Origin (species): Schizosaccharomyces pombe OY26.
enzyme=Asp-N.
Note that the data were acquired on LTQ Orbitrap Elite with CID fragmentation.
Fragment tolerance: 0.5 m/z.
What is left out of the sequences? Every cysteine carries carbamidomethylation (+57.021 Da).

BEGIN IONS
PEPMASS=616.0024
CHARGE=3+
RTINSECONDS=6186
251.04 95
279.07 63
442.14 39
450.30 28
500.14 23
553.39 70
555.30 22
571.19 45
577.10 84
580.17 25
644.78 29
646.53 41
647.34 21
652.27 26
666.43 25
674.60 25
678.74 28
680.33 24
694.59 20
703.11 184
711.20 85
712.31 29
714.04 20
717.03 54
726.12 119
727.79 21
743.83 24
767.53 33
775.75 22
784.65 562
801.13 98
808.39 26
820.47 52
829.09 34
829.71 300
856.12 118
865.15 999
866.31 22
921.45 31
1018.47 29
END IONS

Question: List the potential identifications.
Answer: DYYIRPIKTVFGFGAV
Match confidence: confident

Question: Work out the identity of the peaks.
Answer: 251.04 [a2], 279.07 [b2], 442.14 [b3], 450.30 [y5], 555.30 [b4], 577.10 [b15^3], 646.53 [y12^2], 703.11 [y13^2], 711.20 [b5], 712.31 [b5 iso1], 784.65 [y14^2], 801.13 [b13^2], 808.39 [b6], 829.71 [b14^2], 856.12 [b15-18^2], 865.15 [b15^2], 921.45 [b7]

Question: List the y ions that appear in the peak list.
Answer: y5, y12, y13 and y14.

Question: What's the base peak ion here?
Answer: m/z: 865.15 | Ion: b15^2 | Description: the first 15 residues (DYYIRPIKTVFGFGA), charge 2+